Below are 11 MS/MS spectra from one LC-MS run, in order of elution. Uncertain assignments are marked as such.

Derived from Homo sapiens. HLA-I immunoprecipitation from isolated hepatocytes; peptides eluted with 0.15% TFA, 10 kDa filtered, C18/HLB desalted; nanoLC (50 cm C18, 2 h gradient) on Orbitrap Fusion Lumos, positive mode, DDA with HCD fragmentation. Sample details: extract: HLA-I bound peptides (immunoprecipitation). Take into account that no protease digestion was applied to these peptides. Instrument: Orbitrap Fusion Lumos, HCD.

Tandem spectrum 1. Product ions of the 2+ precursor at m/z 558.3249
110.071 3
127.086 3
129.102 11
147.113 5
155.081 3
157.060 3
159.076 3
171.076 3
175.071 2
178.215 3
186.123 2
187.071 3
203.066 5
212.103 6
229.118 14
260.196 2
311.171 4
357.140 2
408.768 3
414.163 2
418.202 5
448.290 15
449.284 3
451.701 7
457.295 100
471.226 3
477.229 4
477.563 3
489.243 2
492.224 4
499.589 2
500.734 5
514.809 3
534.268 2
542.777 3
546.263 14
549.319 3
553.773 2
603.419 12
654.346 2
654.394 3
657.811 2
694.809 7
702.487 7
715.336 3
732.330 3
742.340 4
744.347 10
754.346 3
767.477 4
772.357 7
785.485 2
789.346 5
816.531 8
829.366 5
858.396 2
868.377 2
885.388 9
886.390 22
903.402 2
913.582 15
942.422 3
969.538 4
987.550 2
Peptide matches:
1. SDPNVSKKLK (prob. 0.99)
Assigned peaks:
457.295  y8 2+
913.582  y8
448.290  y8-H2O 2+
603.419  y5
129.102  y1-H2O
816.531  y7
702.487  y6
212.103  internal PN
147.113  y1
203.066  b2
969.538  b9
311.171  internal PNV
549.319  precursor-H2O 2+
654.394  internal PNVSKK
408.768  y7 2+
514.809  y9 2+
414.163  b4
260.196  y2
175.071  a2

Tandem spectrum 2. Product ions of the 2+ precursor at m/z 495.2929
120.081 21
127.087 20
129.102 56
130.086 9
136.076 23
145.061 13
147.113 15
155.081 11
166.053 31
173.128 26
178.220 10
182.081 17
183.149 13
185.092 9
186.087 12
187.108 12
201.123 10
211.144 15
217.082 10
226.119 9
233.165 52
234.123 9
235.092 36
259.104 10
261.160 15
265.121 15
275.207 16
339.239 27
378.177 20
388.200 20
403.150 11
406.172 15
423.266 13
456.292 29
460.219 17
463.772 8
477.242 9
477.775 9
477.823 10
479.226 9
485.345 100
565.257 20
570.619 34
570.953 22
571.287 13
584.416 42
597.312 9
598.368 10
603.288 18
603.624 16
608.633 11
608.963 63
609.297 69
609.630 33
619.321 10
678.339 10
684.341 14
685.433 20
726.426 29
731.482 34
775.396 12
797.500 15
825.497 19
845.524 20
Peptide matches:
1. GSNFVPLKK (prob. 0.99)
Assigned peaks:
485.345  y4
129.102  y1-H2O
584.416  y5
731.482  y6
339.239  internal PLK
120.081  imm(F)
378.177  a4
845.524  y7
275.207  y2
406.172  b4
147.113  y1
423.266  y7 2+
145.061  b2
259.104  b3
130.086  y1-NH3

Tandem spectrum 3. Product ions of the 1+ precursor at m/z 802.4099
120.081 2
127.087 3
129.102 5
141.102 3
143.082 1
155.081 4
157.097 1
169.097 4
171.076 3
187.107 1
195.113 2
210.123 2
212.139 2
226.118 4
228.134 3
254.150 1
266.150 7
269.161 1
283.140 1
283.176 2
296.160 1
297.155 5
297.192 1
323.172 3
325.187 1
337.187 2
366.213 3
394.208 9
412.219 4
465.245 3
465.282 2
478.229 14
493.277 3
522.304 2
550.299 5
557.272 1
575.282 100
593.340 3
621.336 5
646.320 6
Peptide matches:
1. GVAPPAGAY (prob. 0.99)
Assigned peaks:
575.282  y6
478.229  y5
394.208  internal PPAGA
266.150  internal APP
646.320  y7
297.155  internal PAGA
129.102  a2
621.336  b8
550.299  b7
169.097  internal AP
226.118  internal PAG
323.172  internal PPAG
141.102  internal AP-CO
228.134  b3
593.340  a8
493.277  b6
522.304  a7
337.187  internal APPA
195.113  internal PP
465.282  a6
297.192  a4
325.187  b4
157.097  b2

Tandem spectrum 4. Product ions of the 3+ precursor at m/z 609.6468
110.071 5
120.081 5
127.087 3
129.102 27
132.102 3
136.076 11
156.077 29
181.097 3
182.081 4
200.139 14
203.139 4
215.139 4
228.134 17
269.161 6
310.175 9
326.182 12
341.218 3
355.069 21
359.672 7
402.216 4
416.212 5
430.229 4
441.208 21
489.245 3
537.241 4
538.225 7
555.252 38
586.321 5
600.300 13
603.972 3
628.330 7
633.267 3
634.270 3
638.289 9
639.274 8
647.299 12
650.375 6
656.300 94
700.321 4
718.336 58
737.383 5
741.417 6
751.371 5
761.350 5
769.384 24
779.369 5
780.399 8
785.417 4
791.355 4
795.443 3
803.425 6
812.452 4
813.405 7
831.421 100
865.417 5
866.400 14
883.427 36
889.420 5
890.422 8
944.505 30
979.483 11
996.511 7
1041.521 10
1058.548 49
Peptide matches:
1. NEVANQINLLTADGQNL (prob. 0.75)
Assigned peaks:
831.421  y8
656.300  b6
718.336  y7
1058.548  y10
883.427  b8
944.505  y9
769.384  b7
228.134  y2-H2O
866.400  b8-NH3
979.483  b9-NH3
1041.521  y10-NH3
638.289  b6-H2O
639.274  b6-NH3
996.511  b9
813.405  y8-H2O
751.371  b7-H2O
865.417  b8-H2O
700.321  y7-H2O
215.139  internal LT
603.972  precursor-NH3 3+
341.218  internal INL
132.102  y1

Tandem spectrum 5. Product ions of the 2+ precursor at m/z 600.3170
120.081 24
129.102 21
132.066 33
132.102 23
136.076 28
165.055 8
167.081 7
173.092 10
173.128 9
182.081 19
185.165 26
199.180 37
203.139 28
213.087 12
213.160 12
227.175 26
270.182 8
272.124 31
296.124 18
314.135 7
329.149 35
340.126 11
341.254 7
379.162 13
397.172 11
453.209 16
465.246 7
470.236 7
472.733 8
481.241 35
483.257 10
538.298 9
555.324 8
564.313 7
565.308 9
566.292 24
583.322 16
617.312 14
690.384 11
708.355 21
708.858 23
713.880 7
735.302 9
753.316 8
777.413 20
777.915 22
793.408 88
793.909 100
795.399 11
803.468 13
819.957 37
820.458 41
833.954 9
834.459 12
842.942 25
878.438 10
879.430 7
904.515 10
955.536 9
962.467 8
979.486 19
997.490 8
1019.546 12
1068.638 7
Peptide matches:
1. IIGNGGAPDTTAL (prob. 0.90)
Assigned peaks:
199.180  a2
203.139  y2
227.175  b2
566.292  b7-NH3
132.102  y1
979.486  b11-H2O
583.322  b7
617.312  y6
795.399  b9
878.438  b10-H2O
565.308  b7-H2O
555.324  a7
997.490  b11

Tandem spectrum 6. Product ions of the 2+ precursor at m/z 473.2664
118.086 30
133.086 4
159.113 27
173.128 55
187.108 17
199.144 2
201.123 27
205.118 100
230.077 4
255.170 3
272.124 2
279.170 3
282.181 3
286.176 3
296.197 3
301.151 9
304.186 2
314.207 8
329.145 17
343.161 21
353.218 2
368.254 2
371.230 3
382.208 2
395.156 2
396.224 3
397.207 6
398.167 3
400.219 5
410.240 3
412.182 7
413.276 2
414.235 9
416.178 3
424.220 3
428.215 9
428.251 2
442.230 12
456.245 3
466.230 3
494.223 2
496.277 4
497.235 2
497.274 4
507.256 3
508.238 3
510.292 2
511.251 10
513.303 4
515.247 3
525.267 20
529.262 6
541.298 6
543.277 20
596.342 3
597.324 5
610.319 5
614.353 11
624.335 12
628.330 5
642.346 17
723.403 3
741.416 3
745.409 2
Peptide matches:
1. SLLGGDVVSV (prob. 0.99)
Assigned peaks:
205.118  y2
173.128  a2
118.086  y1
201.123  b2
343.161  internal LGGD
525.267  b6-H2O
543.277  b6
642.346  b7
187.108  y2-H2O
329.145  internal GGDV
624.335  b7-H2O
614.353  a7
314.207  b3
230.077  internal GGD
296.197  b3-H2O
723.403  b8-H2O
286.176  y3-H2O
371.230  b4
410.240  b5-H2O
741.416  b8
353.218  b4-H2O
304.186  y3
199.144  internal VV
272.124  internal GDV
745.409  y8
428.251  b5

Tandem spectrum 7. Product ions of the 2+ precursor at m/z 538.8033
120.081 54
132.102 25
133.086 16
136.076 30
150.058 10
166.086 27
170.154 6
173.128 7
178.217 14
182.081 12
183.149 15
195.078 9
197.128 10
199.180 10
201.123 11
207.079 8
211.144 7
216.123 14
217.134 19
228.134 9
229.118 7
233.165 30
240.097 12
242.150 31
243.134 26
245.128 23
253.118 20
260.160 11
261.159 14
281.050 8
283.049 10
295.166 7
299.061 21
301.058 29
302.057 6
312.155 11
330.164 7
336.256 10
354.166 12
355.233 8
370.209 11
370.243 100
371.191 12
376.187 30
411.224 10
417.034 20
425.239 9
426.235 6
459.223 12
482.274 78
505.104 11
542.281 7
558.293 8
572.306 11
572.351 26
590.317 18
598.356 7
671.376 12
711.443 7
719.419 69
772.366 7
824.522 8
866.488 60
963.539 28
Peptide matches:
1. FLDLTVQQI (prob. 0.99)
Assigned peaks:
120.081  imm(F)
242.150  y2-H2O
233.165  a2
376.187  b3
243.134  y2-NH3
132.102  y1
590.317  b5
261.159  b2
371.191  y3-NH3
671.376  b6-H2O
572.306  b5-H2O
312.155  internal DLT-H2O
260.160  y2
370.209  y3-H2O
330.164  internal DLT

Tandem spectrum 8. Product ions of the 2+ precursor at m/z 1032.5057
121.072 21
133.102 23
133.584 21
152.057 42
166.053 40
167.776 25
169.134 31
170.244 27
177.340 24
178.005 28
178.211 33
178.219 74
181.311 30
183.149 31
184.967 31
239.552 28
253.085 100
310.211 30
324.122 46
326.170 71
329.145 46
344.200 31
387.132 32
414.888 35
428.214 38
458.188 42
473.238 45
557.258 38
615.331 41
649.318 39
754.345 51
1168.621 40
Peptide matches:
1. ADAAVEPIDFPIAPVYAASM[Oxidation] (prob. 0.90)
Assigned peaks:
253.085  y2
326.170  internal VEP
754.345  y7
324.122  y3
329.145  b4
473.238  internal PIDF
166.053  y1
557.258  b6
428.214  b5

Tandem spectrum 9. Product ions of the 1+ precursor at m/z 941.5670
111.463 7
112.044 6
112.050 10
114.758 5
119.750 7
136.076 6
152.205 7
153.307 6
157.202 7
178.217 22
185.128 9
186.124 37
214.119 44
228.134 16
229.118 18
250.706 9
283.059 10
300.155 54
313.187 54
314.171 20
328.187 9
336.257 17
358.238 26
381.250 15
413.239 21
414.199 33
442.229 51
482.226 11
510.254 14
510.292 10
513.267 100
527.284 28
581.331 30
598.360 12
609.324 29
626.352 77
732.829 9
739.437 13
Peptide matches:
1. NVVEALIAL (prob. 0.90)
2. VENVALLLA (prob. 0.05)
Assigned peaks for the leading candidate:
513.267  b5
626.352  b6
300.155  internal VEA
313.187  b3
442.229  b4
214.119  b2
186.124  a2
609.324  b6-NH3
413.239  internal VEAL
314.171  internal EAL
229.118  internal VE
739.437  b7
598.360  a6
328.187  internal VVE
185.128  y2-H2O

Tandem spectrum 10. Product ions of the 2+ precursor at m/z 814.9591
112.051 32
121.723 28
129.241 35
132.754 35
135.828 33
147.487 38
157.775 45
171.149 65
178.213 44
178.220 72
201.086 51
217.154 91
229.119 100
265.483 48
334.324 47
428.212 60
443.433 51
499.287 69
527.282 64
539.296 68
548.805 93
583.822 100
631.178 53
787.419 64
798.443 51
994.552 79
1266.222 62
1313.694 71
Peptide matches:
1. LDAAGVASLLTTAEVVV (prob. 0.90)
Assigned peaks:
229.119  b2
217.154  y2
994.552  b11-H2O
1313.694  b14
499.287  a6
527.282  b6
428.212  b5
798.443  b9

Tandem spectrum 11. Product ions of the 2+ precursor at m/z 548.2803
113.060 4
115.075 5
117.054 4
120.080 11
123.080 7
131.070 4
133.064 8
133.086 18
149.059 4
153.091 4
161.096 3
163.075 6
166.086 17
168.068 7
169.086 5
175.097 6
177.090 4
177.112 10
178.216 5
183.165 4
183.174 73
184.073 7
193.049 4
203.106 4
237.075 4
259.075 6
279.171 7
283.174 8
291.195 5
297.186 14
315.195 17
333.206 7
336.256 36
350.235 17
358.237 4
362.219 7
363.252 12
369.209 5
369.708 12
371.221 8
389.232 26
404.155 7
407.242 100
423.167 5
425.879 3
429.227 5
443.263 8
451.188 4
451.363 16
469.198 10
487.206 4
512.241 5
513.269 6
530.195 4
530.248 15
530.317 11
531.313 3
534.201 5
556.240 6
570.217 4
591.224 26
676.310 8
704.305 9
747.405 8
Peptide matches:
1. [Gln->pyro-Glu]-QM[Oxidation]FQGIILF (prob. 0.90)
Assigned peaks:
591.224  b5
166.086  y1
120.080  imm(F)
704.305  b6
676.310  a6
279.171  y2
259.075  b2
534.201  b4